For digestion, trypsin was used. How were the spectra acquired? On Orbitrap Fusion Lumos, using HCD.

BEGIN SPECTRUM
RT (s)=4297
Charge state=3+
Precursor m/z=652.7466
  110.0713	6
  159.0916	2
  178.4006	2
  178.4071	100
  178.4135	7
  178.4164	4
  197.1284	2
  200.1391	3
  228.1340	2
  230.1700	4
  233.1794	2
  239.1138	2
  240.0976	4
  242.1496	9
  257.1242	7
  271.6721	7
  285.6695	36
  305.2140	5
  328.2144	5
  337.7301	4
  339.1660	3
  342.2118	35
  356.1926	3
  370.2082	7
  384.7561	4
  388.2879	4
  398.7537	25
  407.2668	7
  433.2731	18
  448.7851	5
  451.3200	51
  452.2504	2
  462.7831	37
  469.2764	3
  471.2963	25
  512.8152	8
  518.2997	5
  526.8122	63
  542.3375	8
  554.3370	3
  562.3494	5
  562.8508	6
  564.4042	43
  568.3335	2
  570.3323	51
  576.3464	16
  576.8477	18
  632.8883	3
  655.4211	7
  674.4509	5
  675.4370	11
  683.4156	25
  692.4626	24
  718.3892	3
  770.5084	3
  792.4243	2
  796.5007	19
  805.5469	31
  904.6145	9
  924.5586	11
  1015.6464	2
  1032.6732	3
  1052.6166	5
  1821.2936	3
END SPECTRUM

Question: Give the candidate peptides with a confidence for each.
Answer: (tmtpro)-QHILQQVLQLK(tmtpro)
Probability: 0.99

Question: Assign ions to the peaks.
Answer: Imm-H (110.07), int QV-CO (200.14), int QV (228.13), int LQ (242.15), int QQ (257.12), b2++ (285.67), intact tag (305.21), b3++ (342.21), int QQV (356.19), int LQQ (370.21), b4++ (398.75), b1+ (433.27), y1+ (451.32), b5++ (462.78), int LQQV (469.28), b6-NH3++ (518.30), b6++ (526.81), a2+ (542.34), y2+ (564.40), b2+ (570.33), b7++ (576.35), b7++ iso1 (576.85), b8++ (632.89), a3+ (655.42), y3-H2O+ (674.45), y3-NH3+ (675.44), b3+ (683.42), y3+ (692.46), b4+ (796.50), y4+ (805.55), y5+ (904.61), b5+ (924.56), y6-NH3+ (1015.65), y6+ (1032.67), b6+ (1052.62)